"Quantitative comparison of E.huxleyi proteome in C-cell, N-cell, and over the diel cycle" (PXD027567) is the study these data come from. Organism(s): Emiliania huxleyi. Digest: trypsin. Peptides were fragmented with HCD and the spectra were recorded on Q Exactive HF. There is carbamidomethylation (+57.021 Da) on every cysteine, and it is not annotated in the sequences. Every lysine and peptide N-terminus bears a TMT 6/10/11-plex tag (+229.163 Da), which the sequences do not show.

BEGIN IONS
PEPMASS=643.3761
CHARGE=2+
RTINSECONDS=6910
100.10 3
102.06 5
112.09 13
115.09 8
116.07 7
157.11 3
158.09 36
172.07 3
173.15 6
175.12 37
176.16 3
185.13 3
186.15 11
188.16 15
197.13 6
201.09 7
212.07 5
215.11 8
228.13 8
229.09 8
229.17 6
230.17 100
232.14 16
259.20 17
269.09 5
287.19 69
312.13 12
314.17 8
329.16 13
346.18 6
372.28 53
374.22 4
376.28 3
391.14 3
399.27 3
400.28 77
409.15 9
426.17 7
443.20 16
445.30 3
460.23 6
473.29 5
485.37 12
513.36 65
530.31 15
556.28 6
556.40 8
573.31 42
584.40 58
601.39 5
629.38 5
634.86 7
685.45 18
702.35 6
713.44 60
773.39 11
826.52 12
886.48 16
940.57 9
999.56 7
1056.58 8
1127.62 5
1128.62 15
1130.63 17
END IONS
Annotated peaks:
m/z 175.12: y1 +R
m/z 232.14: y2 +G
m/z 346.18: y3 +N
m/z 460.23: y4 +N
m/z 573.31: y5 +I
m/z 702.35: y6 +E
m/z 773.39: y7 +A
m/z 886.48: y8 +L
m/z 999.56: y9 +L
m/z 287.19: b1 +G
m/z 400.28: b2 +L
m/z 513.36: b3 +L
m/z 584.40: b4 +A
m/z 713.44: b5 +E
m/z 826.52: b6 +I
m/z 940.57: b7 +N
m/z 157.11: y1-H2O
m/z 158.09: y1-NH3
m/z 215.11: y2-NH3
m/z 329.16: y3-NH3
m/z 443.20: y4-NH3
m/z 556.28: y5-NH3
m/z 259.20: a1
m/z 372.28: a2
m/z 485.37: a3
m/z 556.40: a4
m/z 685.45: a5
m/z 634.86: p-NH3²⁺
m/z 172.07: int. NG
m/z 185.13: int. LA
m/z 201.09: int. AE
m/z 228.13: int. IN
m/z 229.09: int. NN
m/z 314.17: int. LAE
m/z 102.06: immonium E
m/z 112.09: immonium R-NH3
m/z 230.17: tag ion
Sequence: GLLAEINNGR (prob. 0.99)
Formula: C52[13C]4H97N16[15N]O17 | Precursor error: +1.8 ppm | Bond coverage: 9 of 9 | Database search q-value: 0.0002 | Precursor neutral mass: 1284.738 Da | Residues the ladder does not order: none